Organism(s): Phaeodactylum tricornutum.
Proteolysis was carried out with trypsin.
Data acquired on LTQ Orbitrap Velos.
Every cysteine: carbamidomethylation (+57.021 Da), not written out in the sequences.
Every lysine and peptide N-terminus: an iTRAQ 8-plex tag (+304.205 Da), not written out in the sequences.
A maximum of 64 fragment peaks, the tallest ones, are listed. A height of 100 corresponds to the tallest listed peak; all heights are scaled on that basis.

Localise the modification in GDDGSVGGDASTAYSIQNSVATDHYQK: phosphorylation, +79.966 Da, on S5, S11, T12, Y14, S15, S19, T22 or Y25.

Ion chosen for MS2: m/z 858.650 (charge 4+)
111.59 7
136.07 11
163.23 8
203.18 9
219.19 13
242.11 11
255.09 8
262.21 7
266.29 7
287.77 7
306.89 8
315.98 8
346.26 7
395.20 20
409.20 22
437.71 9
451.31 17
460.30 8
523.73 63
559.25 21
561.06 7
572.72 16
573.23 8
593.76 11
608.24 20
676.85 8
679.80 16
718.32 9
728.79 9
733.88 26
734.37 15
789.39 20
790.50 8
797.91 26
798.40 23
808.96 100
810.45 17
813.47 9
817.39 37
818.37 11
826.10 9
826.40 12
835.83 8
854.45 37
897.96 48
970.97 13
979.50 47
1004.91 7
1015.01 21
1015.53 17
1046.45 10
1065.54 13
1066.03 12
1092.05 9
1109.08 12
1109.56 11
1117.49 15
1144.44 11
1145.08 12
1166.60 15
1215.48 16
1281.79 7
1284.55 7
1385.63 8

Site assignment: S5 (GDDGS[+79.9663]VGGDASTAYSIQNSVATDHYQK). What is seen for b9 at 1144.44 and b10 at 1215.48 fits S5 and does not fit S11. Ion(s) y16(2+) at 1065.54, b9 at 1144.44 and b10 at 1215.48: match for S5, no match for T12. A fit to y14(2+) at 979.50, y15(2+) at 1015.01 and b10 at 1215.48 is obtained with S5 and not with Y14.

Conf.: confident, 99%
Fragment matches: 136.07 is Imm-Y, 451.31 is y1, 676.85 is y9(2+), 718.32 is b5-H3PO4, 733.88 is y10(2+), 789.39 is y11-NH3(2+), 797.91 is y11(2+), 817.39 is b6-H3PO4, 854.45 is y12(2+), 897.96 is y13(2+), 970.97 is y14-NH3(2+), 979.50 is y14(2+), 1015.01 is y15(2+), 1046.45 is b9-H3PO4, 1065.54 is y16(2+), 1117.49 is b10-H3PO4, 1144.44 is b9, 1166.60 is y7, 1215.48 is b10